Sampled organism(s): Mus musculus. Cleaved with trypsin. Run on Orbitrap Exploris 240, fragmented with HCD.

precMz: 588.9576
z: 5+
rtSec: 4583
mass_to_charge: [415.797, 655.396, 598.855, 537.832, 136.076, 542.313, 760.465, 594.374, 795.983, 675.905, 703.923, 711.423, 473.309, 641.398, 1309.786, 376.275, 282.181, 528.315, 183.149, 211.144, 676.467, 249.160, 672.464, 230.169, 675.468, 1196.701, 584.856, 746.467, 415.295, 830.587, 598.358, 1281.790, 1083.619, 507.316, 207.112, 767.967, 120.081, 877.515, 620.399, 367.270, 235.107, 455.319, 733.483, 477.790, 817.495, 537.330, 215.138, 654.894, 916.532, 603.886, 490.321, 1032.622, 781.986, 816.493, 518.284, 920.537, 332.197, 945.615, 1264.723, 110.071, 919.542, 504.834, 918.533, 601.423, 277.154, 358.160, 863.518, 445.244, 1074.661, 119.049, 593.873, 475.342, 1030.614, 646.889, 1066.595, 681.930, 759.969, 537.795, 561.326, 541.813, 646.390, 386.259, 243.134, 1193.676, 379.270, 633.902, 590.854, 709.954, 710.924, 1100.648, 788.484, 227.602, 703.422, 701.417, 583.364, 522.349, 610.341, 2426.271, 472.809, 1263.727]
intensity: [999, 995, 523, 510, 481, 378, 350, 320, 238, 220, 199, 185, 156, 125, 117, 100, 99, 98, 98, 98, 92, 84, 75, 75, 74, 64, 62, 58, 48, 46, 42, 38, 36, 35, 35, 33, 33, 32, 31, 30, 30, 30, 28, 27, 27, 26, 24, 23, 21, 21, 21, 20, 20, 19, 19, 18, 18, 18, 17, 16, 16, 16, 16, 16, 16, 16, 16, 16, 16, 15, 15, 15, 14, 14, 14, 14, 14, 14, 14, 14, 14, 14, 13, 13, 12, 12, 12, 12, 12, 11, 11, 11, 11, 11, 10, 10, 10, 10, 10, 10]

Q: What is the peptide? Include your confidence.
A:
1) [+229.1629]-MLRPLNELLPLAYIEDPK[+229.1629]K[+229.1629] | 0.99

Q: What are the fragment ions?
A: 376.275 = y1; 367.270 = y2^2; 830.587 = y3; 415.797 = y3^2; 945.615 = y4; 473.309 = y4^2; 1074.661 = y5; 537.832 = y5^2; 594.374 = y6^2; 675.905 = y7^2; 711.423 = y8^2; 767.967 = y9^2; 816.493 = y10^2; 477.790 = b6^2; 1083.619 = b7; 542.313 = b7^2; 1196.701 = b8; 598.855 = b8^2; 1309.786 = b9; 655.396 = b9^2; 703.923 = b10^2; 760.465 = b11^2; 795.983 = b12^2; 877.515 = b13^2; 1066.595 = b7-NH3; 646.390 = b9-H2O^2; 646.889 = b9-NH3^2; 1281.790 = a9; 183.149 = PL-CO internal; 207.112 = AY-CO internal; 211.144 = PL internal; 215.138 = EL-CO internal; 235.107 = AY internal; 243.134 = EL internal; 249.160 = YI-CO internal; 277.154 = YI internal; 282.181 = PLA internal; 358.160 = IED internal; 445.244 = PLAY internal; 455.319 = PK[+229.1629] internal; 136.076 = imm Y; 230.169 = tag ion

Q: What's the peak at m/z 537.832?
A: The signal at m/z 537.832 is annotated y5^2: the last 5 residues (EDPKK), charge 2+.

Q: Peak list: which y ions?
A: y1, y2, y3, y4, y5, y6, y7, y8, y9 and y10.

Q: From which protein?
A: Murinoglobulin-1 (Mug1, P28665), residues 154 to 172.

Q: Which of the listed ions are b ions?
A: b6, b7, b8, b9, b10, b11, b12 and b13.